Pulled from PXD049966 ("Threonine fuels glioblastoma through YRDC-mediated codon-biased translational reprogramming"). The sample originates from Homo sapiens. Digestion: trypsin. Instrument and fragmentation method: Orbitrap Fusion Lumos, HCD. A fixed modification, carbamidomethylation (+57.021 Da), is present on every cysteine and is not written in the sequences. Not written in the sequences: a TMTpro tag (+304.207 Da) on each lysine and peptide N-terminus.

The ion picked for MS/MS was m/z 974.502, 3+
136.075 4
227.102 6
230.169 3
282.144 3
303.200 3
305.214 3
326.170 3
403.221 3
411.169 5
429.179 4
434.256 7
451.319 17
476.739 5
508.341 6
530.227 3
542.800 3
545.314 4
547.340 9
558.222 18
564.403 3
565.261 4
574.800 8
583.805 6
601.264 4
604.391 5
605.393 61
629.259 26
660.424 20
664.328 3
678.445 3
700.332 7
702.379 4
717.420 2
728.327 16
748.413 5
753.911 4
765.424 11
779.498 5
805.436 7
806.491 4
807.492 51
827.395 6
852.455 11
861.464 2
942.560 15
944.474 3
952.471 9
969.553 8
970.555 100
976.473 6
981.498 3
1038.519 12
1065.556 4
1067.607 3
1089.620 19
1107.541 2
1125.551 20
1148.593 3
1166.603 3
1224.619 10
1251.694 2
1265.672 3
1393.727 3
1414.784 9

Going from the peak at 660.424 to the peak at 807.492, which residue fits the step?
The spacing of 147.068 matches phenylalanine (F), whose residue mass is 147.068.

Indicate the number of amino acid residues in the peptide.
21 residues.

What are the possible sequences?
1) ELLFYPPSM[Oxidation]EAVVSGESCPGK: 0.99

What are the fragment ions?
970.555 -> b5, 605.393 -> y3, 807.492 -> b4, 629.259 -> internal PPSM[Oxidation]EA, 660.424 -> b3, 1125.551 -> y8, 558.222 -> internal PPSM[Oxidation]E, 451.319 -> y1, 942.560 -> a5, 1038.519 -> y7, 852.455 -> y5, 765.424 -> y4, 1224.619 -> y9, 547.340 -> b2, 434.256 -> b1, 827.395 -> y13-NH3++, 976.473 -> y16++, 508.341 -> y2, 779.498 -> a4, 429.179 -> internal PPSM[Oxidation], 136.075 -> immonium Y, 981.498 -> y6, 1067.607 -> b6, 944.474 -> y16-CH4SO++, 305.214 -> whole tag, 282.144 -> internal PPS, 303.200 -> y3++, 1251.694 -> b8, 1107.541 -> y8-H2O
Apparently also in the isolation window: TNLDGM[Oxidation]ITVQLPEVPANENIK [z=3] - 564.403 -> y2, 678.445 -> y3, 748.413 -> b4, 805.436 -> b5, 952.471 -> b6, 1065.556 -> b7, 1089.620 -> y7, 1166.603 -> b8, 1265.672 -> b9, 1393.727 -> b10, 1414.784 -> y10